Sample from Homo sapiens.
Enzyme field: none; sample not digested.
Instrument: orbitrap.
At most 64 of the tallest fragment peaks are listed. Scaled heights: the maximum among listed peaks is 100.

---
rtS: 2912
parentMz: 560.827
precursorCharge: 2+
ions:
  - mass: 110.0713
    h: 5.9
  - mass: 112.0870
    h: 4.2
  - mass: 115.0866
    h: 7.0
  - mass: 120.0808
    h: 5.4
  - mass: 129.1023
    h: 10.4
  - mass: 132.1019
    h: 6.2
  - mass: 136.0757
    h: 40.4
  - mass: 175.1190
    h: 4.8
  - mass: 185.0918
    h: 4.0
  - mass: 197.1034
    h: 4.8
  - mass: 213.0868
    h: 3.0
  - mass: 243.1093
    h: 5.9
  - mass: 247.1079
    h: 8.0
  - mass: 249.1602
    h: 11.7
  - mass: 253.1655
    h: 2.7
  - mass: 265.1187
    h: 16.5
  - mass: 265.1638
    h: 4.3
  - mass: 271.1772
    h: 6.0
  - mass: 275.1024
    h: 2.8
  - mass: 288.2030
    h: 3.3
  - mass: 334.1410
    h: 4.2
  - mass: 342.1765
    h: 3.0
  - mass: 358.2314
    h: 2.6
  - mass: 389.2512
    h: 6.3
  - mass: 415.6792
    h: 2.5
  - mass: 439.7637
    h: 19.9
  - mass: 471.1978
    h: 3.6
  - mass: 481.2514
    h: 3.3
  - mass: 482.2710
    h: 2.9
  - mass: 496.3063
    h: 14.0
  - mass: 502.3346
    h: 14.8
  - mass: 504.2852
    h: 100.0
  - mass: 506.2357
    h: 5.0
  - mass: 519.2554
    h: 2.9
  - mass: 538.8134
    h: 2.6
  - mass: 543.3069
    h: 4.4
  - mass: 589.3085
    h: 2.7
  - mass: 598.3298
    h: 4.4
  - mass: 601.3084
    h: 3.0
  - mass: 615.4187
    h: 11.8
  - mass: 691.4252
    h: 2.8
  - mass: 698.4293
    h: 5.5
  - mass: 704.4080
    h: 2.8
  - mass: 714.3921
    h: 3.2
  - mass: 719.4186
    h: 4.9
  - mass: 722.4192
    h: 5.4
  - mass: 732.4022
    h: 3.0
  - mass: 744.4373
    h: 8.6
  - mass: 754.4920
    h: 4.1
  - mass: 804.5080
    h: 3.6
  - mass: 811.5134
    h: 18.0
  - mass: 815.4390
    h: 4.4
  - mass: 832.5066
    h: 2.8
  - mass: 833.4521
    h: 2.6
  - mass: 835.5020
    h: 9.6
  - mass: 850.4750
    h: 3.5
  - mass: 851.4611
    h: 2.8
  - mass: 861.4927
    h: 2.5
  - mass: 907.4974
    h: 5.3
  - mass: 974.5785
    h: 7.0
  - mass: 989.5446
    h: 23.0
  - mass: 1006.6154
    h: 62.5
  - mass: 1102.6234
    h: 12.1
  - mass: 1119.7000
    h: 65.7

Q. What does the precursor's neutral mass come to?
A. First m/z − 1.00728, then × 2: 1119.639 Da.

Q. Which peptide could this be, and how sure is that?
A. EYGRILTRL (99%)

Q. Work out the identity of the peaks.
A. 112.0870 (imm R-NH3), 132.1019 (y1), 136.0757 (imm Y), 265.1187 (a2), 271.1772 (y2-NH3), 275.1024 (b2-H2O), 288.2030 (y2), 389.2512 (y3), 496.3063 (y8++), 502.3346 (y4), 506.2357 (b4), 601.3084 (b5-H2O), 615.4187 (y5), 704.4080 (a6), 714.3921 (b6-H2O), 732.4022 (b6), 754.4920 (y6-NH3), 811.5134 (y7-NH3), 815.4390 (b7-H2O), 833.4521 (b7), 974.5785 (y8-NH3), 989.5446 (b8)